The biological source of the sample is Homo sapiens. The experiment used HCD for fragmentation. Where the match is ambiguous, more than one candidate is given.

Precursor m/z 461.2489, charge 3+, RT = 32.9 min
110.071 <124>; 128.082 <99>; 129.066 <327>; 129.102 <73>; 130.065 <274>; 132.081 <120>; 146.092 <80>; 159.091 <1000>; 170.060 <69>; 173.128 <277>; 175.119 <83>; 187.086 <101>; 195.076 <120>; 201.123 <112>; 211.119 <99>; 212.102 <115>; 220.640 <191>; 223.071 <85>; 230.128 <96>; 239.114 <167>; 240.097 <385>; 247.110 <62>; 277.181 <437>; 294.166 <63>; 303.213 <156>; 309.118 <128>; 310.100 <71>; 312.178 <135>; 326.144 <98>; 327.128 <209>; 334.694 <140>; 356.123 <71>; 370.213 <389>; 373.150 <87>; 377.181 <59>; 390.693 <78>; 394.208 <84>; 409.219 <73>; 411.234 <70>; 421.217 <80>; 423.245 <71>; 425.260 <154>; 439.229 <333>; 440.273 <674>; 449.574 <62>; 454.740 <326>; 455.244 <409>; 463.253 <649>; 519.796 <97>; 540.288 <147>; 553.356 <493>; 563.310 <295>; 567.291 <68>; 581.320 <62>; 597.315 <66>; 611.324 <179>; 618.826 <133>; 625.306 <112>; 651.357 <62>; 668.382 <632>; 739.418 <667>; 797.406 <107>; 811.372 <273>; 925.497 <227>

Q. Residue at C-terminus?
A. K, that is, lysine.

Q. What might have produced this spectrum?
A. QQSLWADIHRK, probability 0.99

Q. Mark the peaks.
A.
ion	m/z
immonium W	159.091
y3	440.273
y6	739.418
y7++	463.253
y5	668.382
y4	553.356
y4++	277.181
precursor-H2O+++	455.244
y6++	370.213
b2-NH3	240.097
b4-H2O	439.229
y7-NH3++	454.740
y9++	563.310
internal SL-CO	173.128
b7-H2O	811.372
y7	925.497
b3-NH3	327.128
y3++	220.640
b2-H2O	239.114
y2	303.213
y5++	334.694
y10-NH3++	618.826
immonium H	110.071
b5-H2O	625.306
internal SL	201.123
b3-H2O	326.144
y8++	519.796
internal WAD	373.150
y1-H2O	129.102
y3-NH3	423.245
internal HR	294.166
y5-NH3	651.357

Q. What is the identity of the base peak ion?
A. The signal at m/z 159.091 corresponds to immonium W, namely the immonium ion of tryptophan.

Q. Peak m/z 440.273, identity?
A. At m/z 440.273 the ion is y3, which denotes the last 3 residues (HRK), charge 1+.

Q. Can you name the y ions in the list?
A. y2, y3, y4, y5, y6, y7, y8 and y9.